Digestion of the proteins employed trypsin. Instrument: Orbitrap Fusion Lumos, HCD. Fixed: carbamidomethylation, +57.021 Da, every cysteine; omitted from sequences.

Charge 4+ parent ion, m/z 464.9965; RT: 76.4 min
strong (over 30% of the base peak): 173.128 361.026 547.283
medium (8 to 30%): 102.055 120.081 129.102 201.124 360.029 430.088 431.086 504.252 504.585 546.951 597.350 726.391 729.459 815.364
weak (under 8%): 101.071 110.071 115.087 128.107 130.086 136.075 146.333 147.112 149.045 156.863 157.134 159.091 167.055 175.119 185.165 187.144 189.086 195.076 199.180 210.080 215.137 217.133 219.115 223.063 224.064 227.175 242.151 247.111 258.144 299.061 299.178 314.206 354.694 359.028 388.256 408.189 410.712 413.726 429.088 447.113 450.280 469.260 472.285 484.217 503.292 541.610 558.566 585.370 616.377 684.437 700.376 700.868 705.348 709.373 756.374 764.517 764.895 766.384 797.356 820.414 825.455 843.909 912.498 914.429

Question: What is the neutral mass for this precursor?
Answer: Take the m/z, subtract 1.00728, multiply what remains by 4, and you get 1855.957 Da.

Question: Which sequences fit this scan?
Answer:
1. SLQESRPFSVEFFRK: 0.99

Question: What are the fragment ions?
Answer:
147.112: y1 +K
450.280: y3 +FR
597.350: y4 +F
299.178: y4++
726.391: y5 +E
825.455: y6 +V
912.498: y7 +S
700.376: y11++
764.895: y12++ +E
201.124: b2 +SL
129.102: y1-H2O
130.086: y1-NH3
217.133: y3-NH3++
354.694: y5-H2O++
820.414: y13-NH3++
173.128: a2
242.151: int. LQ
101.071: Q immonium
102.055: E immonium
120.081: F immonium

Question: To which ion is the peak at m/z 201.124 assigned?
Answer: m/z: 201.124 | Ion: b2 | Description: the first 2 residues (SL), charge 1+

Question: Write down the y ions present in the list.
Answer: y1, y3, y4, y5, y6, y7, y11 and y12.

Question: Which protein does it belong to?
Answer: U3 small nucleolar RNA-associated protein 6 homolog (Utp6, Q8VCY6), residues 500 to 514.